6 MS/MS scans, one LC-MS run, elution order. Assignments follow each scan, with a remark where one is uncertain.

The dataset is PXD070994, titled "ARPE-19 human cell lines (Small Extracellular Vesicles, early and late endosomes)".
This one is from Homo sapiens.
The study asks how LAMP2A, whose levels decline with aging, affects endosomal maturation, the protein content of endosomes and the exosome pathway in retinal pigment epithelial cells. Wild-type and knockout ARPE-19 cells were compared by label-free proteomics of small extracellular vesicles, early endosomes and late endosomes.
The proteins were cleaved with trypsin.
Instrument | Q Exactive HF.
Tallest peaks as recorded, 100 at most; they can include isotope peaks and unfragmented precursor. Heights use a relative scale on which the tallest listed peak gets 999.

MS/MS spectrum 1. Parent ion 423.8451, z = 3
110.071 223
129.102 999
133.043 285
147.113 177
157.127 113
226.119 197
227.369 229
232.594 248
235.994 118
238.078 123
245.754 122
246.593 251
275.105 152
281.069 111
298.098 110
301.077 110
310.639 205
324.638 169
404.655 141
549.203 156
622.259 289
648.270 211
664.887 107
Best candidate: C[Carbamidomethyl]HGHGVC[Carbamidomethyl]NSNK
Match probability: 0.99
Next best: -
Molecular formula: C48H76N20O17S2
Precursor neutral mass: 1268.513 Da
Fragment matches: H immonium (110.071), y_1-H2O (129.102), a_1 (133.043), y_1 (147.113), b_4++ (246.593), b_5++ (275.105), b_2 (298.098), b_6++ (324.638), b_7++ (404.655), b_5 (549.203), y_5 (622.259), b_6 (648.270)

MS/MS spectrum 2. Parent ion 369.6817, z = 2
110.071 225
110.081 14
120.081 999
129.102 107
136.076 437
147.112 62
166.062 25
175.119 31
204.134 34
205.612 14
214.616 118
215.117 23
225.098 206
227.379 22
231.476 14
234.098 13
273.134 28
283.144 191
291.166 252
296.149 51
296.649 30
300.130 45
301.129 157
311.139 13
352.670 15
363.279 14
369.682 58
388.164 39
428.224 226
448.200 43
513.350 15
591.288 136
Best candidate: M[Oxidation]SGRSGK
Match probability: 0.90
Next best: -
Molecular formula: C27H51N11O11S
Precursor neutral mass: 737.349 Da
Fragment matches: y_1-H2O (129.102), y_1 (147.112), y_2 (204.134), y_3 (291.166), precursor++ (369.682), b_4 (448.200)

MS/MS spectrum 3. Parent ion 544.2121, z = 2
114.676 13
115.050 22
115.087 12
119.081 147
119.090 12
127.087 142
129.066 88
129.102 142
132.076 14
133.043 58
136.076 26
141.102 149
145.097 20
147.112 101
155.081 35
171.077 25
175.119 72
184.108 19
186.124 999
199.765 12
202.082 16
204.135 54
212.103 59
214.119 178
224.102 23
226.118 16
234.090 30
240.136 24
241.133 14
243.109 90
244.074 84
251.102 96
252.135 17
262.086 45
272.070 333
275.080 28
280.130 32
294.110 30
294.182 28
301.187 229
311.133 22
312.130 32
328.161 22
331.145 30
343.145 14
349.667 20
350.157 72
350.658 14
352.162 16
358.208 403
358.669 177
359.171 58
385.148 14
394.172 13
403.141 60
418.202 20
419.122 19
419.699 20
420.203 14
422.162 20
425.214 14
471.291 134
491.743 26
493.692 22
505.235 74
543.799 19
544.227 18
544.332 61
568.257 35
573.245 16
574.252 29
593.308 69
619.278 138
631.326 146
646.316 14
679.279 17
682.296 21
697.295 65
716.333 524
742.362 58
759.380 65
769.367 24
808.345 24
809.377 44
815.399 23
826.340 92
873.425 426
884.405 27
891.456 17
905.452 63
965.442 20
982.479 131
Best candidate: TC[Carbamidomethyl]EEC[Carbamidomethyl]NFK
Match probability: 0.90
Next best: -
Molecular formula: C43H66N12O17S2
Precursor neutral mass: 1086.410 Da
Fragment matches: y_1-H2O (129.102), C(cam) immonium (133.043), y_1 (147.112), a_2 (234.090), b_2-H2O (244.074), b_2 (262.086), y_2 (294.182), y_7++ (493.692), y_4 (568.257), y_5-H2O (679.279), y_5 (697.295), y_6 (826.340)
Another precursor seems to contribute: NVNQC[Carbamidomethyl]LGPGK/2 at m/z 543.77, with y_2 (204.135), b_2 (214.119), y_3 (301.187), b_3 (328.161), y_4 (358.208), y_5 (471.291), y_6 (631.326), y_7 (759.380), y_8 (873.425)

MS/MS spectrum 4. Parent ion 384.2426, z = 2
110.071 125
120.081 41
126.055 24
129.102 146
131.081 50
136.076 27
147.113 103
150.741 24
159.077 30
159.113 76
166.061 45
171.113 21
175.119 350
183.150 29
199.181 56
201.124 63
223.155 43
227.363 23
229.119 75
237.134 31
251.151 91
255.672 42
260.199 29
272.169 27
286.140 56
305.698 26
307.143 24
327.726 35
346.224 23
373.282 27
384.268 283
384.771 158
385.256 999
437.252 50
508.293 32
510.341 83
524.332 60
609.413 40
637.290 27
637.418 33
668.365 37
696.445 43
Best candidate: ASVHLLK
Match probability: 0.99
Next best: -
Molecular formula: C35H62N10O9
Precursor neutral mass: 766.471 Da
Fragment matches: H immonium (110.071), y_1-H2O (129.102), a_2 (131.081), y_1 (147.113), b_2 (159.077), y_4++ (255.672), y_2 (260.199), y_3 (373.282), int(SVHL) (437.252), b_5 (508.293), y_4 (510.341), y_5 (609.413), y_6 (696.445)

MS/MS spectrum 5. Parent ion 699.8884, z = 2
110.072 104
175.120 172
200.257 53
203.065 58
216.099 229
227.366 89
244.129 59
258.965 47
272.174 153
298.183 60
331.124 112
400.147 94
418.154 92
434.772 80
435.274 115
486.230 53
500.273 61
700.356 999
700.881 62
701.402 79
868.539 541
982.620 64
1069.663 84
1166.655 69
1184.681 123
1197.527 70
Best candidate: SQDSLPQKNIIR
Match probability: 0.90
Next best: -
Molecular formula: C59H103N19O20
Precursor neutral mass: 1397.762 Da
Fragment matches: y_1 (175.120), int(DS) (203.065), b_2 (216.099), b_3 (331.124), b_4-H2O (400.147), b_4 (418.154), y_7++ (434.772), y_7 (868.539), y_10-NH3 (1166.655)

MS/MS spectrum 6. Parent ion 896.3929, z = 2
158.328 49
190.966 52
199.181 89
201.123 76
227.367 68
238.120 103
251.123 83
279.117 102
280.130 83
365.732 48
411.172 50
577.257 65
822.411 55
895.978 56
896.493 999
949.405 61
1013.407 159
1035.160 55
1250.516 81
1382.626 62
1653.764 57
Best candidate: HM[Oxidation]AQTANQDPASIMFN
Match probability: 0.60
Next best: -
Precursor neutral mass: 1790.771 Da
Fragment matches: y_2 (280.130), y_3 (411.172), b_9 (1013.407), b_12-H2O (1250.516)